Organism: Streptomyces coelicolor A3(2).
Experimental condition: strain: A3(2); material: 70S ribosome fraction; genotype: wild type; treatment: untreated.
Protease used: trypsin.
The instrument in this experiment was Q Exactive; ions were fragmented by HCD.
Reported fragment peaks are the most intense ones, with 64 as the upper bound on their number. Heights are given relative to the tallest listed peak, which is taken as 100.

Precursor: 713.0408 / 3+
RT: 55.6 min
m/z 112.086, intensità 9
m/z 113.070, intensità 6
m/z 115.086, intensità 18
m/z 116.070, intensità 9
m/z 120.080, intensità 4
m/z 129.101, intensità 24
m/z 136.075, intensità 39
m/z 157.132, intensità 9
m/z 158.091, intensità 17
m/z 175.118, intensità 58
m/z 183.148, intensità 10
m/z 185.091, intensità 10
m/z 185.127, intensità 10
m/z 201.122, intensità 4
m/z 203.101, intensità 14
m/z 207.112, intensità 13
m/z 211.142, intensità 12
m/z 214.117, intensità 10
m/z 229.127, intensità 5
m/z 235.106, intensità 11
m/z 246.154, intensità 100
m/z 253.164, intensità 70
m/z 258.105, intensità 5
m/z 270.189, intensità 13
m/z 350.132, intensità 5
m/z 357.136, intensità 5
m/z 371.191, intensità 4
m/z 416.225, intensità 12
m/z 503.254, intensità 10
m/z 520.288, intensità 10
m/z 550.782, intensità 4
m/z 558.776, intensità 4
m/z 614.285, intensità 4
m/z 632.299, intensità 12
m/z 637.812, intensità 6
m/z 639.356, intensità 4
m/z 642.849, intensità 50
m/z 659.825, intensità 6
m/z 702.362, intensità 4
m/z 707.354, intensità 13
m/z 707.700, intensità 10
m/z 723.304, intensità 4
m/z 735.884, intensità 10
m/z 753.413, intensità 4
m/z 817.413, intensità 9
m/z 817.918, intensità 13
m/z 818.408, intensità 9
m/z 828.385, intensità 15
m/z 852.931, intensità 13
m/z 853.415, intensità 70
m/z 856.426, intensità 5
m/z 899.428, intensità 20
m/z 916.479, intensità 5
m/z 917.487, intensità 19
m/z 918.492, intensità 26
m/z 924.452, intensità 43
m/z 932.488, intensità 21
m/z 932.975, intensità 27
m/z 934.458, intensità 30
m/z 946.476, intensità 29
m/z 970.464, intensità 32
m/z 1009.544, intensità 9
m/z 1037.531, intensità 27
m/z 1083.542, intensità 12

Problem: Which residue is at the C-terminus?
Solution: Arginine [R].

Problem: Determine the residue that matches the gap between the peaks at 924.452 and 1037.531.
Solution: Peak-to-peak difference 113.079; matches leucine or isoleucine (L/I), residue mass 113.084.

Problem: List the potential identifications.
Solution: LRYAYADALLAAGREQEAR - secure

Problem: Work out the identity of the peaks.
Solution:
112.086: imm(R-17)
136.075: imm(Y)
157.132: internal AL-28
158.091: y_1-17
175.118: y_1
185.127: internal AL
207.112: internal YA-28
229.127: y_2-17
235.106: internal YA
246.154: y_2
253.164: b_2-17
258.105: internal EQ
270.189: b_2
350.132: internal YAD
371.191: internal ADAL
416.225: b_3-17
503.254: y_4
550.782: y_10^2
614.285: y_5-18
632.299: y_5
642.849: y_12^2
707.354: prec-17^3
735.884: y_14^2
753.413: b_14^2
817.413: y_15^2
817.918: b_15^2
828.385: y_7-17
852.931: y_16^2
853.415: b_7
899.428: y_8-17
924.452: b_8
934.458: y_17^2
946.476: b_17^2
970.464: y_9-17
1009.544: a_9
1037.531: b_9
1083.542: y_10-17

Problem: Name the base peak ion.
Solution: The signal at m/z 246.154 corresponds to y_2, namely the last 2 residues (AR), charge 1+.